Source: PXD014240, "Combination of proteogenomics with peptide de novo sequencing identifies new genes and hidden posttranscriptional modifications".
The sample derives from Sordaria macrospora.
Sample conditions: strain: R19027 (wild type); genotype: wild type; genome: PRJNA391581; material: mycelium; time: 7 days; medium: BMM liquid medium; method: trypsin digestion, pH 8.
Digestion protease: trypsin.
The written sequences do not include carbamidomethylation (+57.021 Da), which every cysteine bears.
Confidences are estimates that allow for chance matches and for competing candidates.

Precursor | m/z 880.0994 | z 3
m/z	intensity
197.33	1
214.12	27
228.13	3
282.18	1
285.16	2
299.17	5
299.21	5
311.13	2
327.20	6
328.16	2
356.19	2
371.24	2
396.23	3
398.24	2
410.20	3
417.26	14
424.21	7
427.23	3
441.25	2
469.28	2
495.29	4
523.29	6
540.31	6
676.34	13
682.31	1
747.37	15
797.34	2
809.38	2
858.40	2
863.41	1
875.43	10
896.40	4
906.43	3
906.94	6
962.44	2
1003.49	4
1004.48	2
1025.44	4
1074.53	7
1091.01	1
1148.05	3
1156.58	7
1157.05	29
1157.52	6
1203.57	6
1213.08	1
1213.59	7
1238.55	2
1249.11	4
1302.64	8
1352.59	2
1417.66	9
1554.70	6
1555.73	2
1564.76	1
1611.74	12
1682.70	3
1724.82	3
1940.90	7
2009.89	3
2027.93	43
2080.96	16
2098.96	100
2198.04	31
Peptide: AAALNVASESLGHDVEAQQAGSDGGKR - 0.99
Formula: C107H176N36O42; Calculated mass: 2637.2743 Da; Explained intensity: 79%; Cleavages seen: 19 of 26; Source protein: Uncharacterized protein (SMACR_08461, A0A8S8ZEN4)
Assignments: 417.26: y4, 676.34: y7, 747.37: y8, 875.43: y9, 1003.49: y10, 1074.53: y11, 1203.57: y12, 1302.64: y13, 1417.66: y14, 1554.70: y15, 1611.74: y16, 1724.82: y17, 906.43: y18²⁺, 1940.90: y19, 2027.93: y20, 2098.96: y21, 2198.04: y22, 1213.08: y24²⁺, 214.12: b3, 327.20: b4, 441.25: b5, 540.31: b6, 1564.76: b16, 858.40: y9-NH3, 962.44: y19-NH3²⁺, 2009.89: y20-H2O, 2080.96: y21-H2O, 1091.01: y22-NH3²⁺, 1148.05: y23-NH3²⁺, 424.21: b5-NH3, 523.29: b6-NH3, 809.38: b17-H2O²⁺, 299.21: a4, 228.13: internal LN, 285.16: internal NVA, 299.17: internal ALN, 328.16: internal AQQ, 398.24: internal ALNV